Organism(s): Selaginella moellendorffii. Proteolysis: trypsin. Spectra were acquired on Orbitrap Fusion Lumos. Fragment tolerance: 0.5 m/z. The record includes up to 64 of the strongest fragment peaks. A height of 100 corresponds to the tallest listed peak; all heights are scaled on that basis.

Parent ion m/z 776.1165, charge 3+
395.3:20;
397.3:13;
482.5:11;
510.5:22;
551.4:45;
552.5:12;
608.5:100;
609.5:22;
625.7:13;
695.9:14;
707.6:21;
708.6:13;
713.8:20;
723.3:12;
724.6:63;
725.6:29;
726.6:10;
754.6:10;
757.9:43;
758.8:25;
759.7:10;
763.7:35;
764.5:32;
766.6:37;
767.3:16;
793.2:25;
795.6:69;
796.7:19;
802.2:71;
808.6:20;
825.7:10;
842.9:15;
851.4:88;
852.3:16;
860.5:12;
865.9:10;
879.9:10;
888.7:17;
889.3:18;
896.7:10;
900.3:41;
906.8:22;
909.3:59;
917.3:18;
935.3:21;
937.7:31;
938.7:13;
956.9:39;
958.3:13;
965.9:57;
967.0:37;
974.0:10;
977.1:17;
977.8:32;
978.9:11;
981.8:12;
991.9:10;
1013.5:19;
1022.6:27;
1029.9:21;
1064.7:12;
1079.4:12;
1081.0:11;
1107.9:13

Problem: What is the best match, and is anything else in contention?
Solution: GILLLDVAPLTLGIETVGGVM[Oxidation]TK, near certain

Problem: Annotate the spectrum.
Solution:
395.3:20 y(3);
397.3:13 ?;
482.5:11 a(5);
510.5:22 b(5);
551.4:45 y(5);
552.5:12 y(5) isotope;
608.5:100 y(6);
609.5:22 y(6) isotope;
625.7:13 ?;
695.9:14 b(14)(2+);
707.6:21 y(7);
708.6:13 ?;
713.8:20 ?;
723.3:12 ?;
724.6:63 b(7);
725.6:29 b(7) isotope;
726.6:10 ?;
754.6:10 ?;
757.9:43 ?;
758.8:25 ?;
759.7:10 ?;
763.7:35 ?;
764.5:32 ?;
766.6:37 y(15)(2+);
767.3:16 ?;
793.2:25 ?;
795.6:69 b(8);
796.7:19 b(8) isotope;
802.2:71 y(16)(2+);
808.6:20 y(8);
825.7:10 ?;
842.9:15 ?;
851.4:88 y(17)(2+) or b(17)-H2O(2+);
852.3:16 ?;
860.5:12 b(17)(2+);
865.9:10 ?;
879.9:10 ?;
888.7:17 b(18)(2+);
889.3:18 ?;
896.7:10 ?;
900.3:41 ?;
906.8:22 ?;
909.3:59 y(18)(2+);
917.3:18 b(19)(2+);
935.3:21 ?;
937.7:31 y(9);
938.7:13 y(9) isotope;
956.9:39 ?;
958.3:13 ?;
965.9:57 y(19)(2+);
967.0:37 ?;
974.0:10 ?;
977.1:17 ?;
977.8:32 ?;
978.9:11 ?;
981.8:12 ?;
991.9:10 ?;
1013.5:19 ?;
1022.6:27 ?;
1029.9:21 ?;
1064.7:12 ?;
1079.4:12 ?;
1081.0:11 ?;
1107.9:13 ?

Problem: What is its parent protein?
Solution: Uncharacterized protein (SELMODRAFT_444846, D8SDD9), residues 414 to 436; it is shared, with other genes numbering 1.

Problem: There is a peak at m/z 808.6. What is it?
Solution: The signal at m/z 808.6 is annotated y(8): the last 8 residues (TVGGVMTK), charge 1+.

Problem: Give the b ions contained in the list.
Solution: b5, b7, b8, b14, b17, b18 and b19.